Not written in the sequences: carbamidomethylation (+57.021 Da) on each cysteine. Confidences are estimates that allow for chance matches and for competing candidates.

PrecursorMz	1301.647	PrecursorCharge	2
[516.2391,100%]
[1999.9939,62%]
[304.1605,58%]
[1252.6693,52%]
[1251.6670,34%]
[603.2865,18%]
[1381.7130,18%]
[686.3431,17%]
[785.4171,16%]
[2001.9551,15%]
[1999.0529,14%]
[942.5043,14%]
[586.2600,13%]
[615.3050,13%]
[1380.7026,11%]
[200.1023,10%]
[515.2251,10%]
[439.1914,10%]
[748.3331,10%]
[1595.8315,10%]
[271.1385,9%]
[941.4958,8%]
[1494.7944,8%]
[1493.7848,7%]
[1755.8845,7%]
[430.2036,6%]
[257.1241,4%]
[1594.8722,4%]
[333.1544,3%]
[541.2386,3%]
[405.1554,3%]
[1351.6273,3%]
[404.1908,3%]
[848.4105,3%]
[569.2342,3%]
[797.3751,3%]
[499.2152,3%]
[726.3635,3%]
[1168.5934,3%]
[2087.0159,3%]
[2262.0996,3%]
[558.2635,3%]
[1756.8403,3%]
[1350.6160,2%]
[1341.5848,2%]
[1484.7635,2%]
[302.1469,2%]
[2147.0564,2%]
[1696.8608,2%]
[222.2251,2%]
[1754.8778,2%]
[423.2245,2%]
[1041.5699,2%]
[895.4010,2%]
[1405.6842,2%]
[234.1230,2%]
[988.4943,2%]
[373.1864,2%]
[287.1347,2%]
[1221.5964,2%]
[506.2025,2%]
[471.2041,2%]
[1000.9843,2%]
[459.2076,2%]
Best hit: AQAANFPFCTIEPNVGVVAVPDER via the M+1 peak
Conf.: 90%
Elemental formula: C115H177N31O36S; Calculated mass: 2600.2693 Da; Intensity explained: 73%; Cleavages seen: 14 of 23; Neutral mass: 2601.279 Da (M+1 peak); Stretches of unproven order: A1-Q2, A4-F6, P7-F8, P13-V15, G16-V17, P21-D22, E23-R24
Peak annotations: 200.1023 [b2], 257.1241 [int. AAN], 271.1385 [b3], 287.1347 [y2-NH3], 304.1605 [y2], 333.1544 [int. ANF], 404.1908 [int. AANF], 405.1554 [int. PFC], 430.2036 [int. ANFP], 439.1914 [b5-NH3], 499.2152 [y4-NH3], 506.2025 [int. PFCT], 516.2391 [y4], 586.2600 [b6-NH3], 603.2865 [b6], 615.3050 [y5], 686.3431 [y6], 748.3331 [int. PFCTIE], 785.4171 [y7], 941.4958 [y9], 942.5043 [y9 iso1], 1251.6670 [y12], 1252.6693 [y12 iso1], 1350.6160 [b12], 1351.6273 [b12 iso1], 1380.7026 [y13], 1381.7130 [y13 iso1], 1493.7848 [y14], 1494.7944 [y14 iso1], 1594.8722 [y15], 1754.8778 [y16], 1755.8845 [y16 iso1]

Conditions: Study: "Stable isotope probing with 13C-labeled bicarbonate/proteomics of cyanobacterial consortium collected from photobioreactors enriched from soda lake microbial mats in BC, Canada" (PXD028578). Stable isotope probing with 13C-bicarbonate combined with metaproteomics was used to follow carbon transfer from the cyanobacterium Candidatus Phormidium alkaliphilum to heterotrophic members of an alkaliphilic soda-lake consortium. Cultures from a stirred photobioreactor received 2% 13C bicarbonate under a 16:8 h light:dark cycle. Samples were taken initially and at the end of each day and night over two days. Recorded for this sample: organism: cyanobacterial consortium (Candidatus Phormidium alkaliphilum with heterotrophic bacteria); material: cell pellet; treatment: 13C-bicarbonate (2% 13C); setting: stirred photobioreactor, 16:8 h light:dark. enzyme=trypsin. Instrument: Q Exactive; fragmentation: HCD.